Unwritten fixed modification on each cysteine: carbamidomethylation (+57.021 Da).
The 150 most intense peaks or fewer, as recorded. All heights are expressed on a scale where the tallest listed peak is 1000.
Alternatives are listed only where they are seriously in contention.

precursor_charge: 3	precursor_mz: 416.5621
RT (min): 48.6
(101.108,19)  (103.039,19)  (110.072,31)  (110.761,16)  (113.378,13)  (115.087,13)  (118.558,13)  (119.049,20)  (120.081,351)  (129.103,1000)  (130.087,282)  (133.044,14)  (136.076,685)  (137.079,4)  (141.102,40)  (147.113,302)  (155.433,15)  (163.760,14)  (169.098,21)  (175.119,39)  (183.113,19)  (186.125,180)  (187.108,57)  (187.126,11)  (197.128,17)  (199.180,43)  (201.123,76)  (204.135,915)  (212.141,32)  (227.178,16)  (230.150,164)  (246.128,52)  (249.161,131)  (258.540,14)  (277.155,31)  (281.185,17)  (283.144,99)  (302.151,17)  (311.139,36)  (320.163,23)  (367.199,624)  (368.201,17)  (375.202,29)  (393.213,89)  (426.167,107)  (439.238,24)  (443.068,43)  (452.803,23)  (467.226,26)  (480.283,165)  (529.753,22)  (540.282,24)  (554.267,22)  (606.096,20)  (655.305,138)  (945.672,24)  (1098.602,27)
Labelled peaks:
101.108  Imm-K
120.081  Imm-F
129.103  y1-H2O
130.087  y1-NH3
136.076  Imm-Y
137.079  Imm-Y isotope
147.113  y1
186.125  y2-H2O
187.108  y2-NH3
187.126  y2-H2O isotope
199.180  internal II-CO
204.135  y2
212.141  b2-H2O
227.178  internal II
230.150  b2
249.161  internal IY-CO
277.155  internal IY
283.144  internal YF-CO
311.139  internal YF
367.199  y3
368.201  y3 isotope
375.202  b3-H2O
393.213  b3
426.167  internal YFD
439.238  internal KYF
480.283  y4
540.282  b4
655.305  b5
Proposed sequence: TKYFDIIYGK, 99%
PTMs: none; Monoisotopic mass: 1246.6598 Da; Error: +3.8 ppm; Intensity explained: 89%; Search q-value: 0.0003; Precursor neutral mass: 1246.664 Da; Residues whose order the peaks leave open: T1-K2

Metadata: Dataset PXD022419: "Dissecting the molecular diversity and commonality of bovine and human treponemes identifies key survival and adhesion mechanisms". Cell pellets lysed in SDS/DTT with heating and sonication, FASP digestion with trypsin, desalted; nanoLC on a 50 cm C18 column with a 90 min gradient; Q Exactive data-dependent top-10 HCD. Digestion of the proteins employed trypsin. Source instrument: Q Exactive.